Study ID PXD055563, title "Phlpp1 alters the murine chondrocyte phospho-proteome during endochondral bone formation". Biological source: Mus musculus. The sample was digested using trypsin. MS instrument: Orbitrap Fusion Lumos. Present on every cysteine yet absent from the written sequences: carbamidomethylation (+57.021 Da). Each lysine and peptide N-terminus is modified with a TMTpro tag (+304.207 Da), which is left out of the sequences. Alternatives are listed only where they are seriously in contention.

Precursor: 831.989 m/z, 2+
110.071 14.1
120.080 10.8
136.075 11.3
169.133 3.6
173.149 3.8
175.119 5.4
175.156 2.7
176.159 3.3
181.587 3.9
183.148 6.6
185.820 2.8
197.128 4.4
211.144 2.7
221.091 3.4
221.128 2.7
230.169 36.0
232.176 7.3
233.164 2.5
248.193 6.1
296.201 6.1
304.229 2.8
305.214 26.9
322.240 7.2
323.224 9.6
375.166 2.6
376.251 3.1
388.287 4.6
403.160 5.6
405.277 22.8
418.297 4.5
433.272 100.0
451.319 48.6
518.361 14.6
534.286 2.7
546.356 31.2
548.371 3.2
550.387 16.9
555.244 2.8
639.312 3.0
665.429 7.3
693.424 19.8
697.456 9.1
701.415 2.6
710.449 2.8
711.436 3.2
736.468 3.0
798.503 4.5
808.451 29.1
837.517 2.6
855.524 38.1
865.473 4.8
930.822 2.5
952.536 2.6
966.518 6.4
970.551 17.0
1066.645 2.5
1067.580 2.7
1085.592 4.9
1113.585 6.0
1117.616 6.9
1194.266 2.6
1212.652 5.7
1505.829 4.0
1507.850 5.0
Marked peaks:
ion	m/z
b1	433.272
y1	451.319
y5	855.524
b2	546.356
b4	808.451
whole tag	305.214
a1	405.277
b3	693.424
y6	970.551
y2	550.387
a2	518.361
immonium F	120.080
y3	697.456
a3	665.429
y7	1117.616
b6	966.518
b7	1113.585
b8	1212.652
a7	1085.592
b5	865.473
y4	798.503
y6-H2O	952.536
y5-H2O	837.517
Proposed sequence: QIFN[Deamidated]GTFVK (99%)
Modified residues: deamidation on N4 | Molecular formula: C66[13C]14H125N13[15N]4O20 | Explained intensity: 67% | Bond coverage: 8 of 8 | Protein: Large ribosomal subunit protein uL30 (Rpl7, P14148) | Protein positions: 138-146 | Stretches of unproven order: none